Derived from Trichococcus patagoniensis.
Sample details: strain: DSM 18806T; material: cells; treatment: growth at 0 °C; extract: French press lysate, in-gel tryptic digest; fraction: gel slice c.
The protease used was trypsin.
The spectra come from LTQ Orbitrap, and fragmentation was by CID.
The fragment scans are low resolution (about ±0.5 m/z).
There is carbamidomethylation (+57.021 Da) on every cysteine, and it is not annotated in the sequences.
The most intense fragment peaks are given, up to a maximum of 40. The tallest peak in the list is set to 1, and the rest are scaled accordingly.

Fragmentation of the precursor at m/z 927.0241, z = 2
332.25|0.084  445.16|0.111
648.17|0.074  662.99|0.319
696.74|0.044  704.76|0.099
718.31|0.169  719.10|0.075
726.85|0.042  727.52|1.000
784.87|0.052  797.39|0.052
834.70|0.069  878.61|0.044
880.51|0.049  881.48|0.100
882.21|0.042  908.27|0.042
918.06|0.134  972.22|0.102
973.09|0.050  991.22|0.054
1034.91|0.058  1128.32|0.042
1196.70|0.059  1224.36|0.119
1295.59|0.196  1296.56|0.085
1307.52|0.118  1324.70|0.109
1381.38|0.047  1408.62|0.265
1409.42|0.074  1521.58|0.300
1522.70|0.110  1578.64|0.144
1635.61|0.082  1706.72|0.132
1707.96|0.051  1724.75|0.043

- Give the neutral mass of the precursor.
  1852.034 Da, which is the difference m/z − 1.00728 multiplied by 2.

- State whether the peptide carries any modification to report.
  None to report.

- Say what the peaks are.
  332.25 = y4, 445.16 = y5, 648.17 = b13²⁺, 662.99 = y13²⁺, 704.76 = b14²⁺, 718.31 = y14-H2O²⁺, 727.52 = y14²⁺, 784.87 = y15²⁺, 834.70 = y16²⁺, 881.48 = b9, 918.06 = precursor-H2O²⁺, 972.22 = y10, 973.09 = y10 13C, 1128.32 = y11, 1224.36 = b12, 1295.59 = b13, 1296.56 = b13 13C, 1307.52 = y13-NH3, 1324.70 = y13, 1408.62 = b14, 1521.58 = b15, 1522.70 = b15 13C, 1578.64 = b16, 1635.61 = b17, 1706.72 = b18

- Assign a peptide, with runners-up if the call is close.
  GGAVDEPVRPFVAILGGAK, confident

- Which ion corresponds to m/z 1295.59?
  Ion: b13. m/z: 1295.59. Corresponds to the first 13 residues (GGAVDEPVRPFVA), charge 1+.

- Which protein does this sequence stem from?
  Phosphoglycerate kinase (pgk, A0A2T5IN96), residues 184 to 202.

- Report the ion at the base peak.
  m/z 727.52 is due to y14²⁺, that is, the last 14 residues (EPVRPFVAILGGAK), charge 2+.